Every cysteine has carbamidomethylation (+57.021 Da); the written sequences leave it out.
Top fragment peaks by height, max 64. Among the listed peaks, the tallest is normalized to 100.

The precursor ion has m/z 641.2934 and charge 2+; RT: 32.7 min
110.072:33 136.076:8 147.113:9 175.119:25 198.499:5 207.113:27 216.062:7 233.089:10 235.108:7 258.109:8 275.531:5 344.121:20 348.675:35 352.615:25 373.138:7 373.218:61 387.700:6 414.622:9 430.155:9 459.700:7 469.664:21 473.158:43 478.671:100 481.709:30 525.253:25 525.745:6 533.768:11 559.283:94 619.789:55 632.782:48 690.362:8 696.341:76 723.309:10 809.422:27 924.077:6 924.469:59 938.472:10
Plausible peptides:
#1 [Carbamyl]-GDQELHGEPTR (prob. 0.85)
#2 none of these (prob. 0.15)
Error: -1.8 ppm
Intensity explained: 56%
Bonds covered: 7 of 10
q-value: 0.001
From protein: Cell adhesion molecule 3 (CADM3, G7ME45)
Position in protein: 200-210
Organism: Macaca mulatta
Peak labels: immonium H at 110.072 | y1 at 175.119 | b2 at 216.062 | int. QE at 258.109 | b3 at 344.121 | y6^2 at 348.675 | int. DQE at 373.138 | y3 at 373.218 | b4 at 473.158 | y9-NH3^2 at 525.253 | y9^2 at 533.768 | y5 at 559.283 | precursor-NH3^2 at 632.782 | y6 at 696.341 | b6 at 723.309 | y7 at 809.422 | y8 at 938.472

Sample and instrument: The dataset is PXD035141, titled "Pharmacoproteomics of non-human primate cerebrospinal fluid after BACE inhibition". Origin (species): Macaca mulatta. The protein sample was treated with trypsin for digestion. The instrument in this experiment was Q Exactive; ions were fragmented by HCD.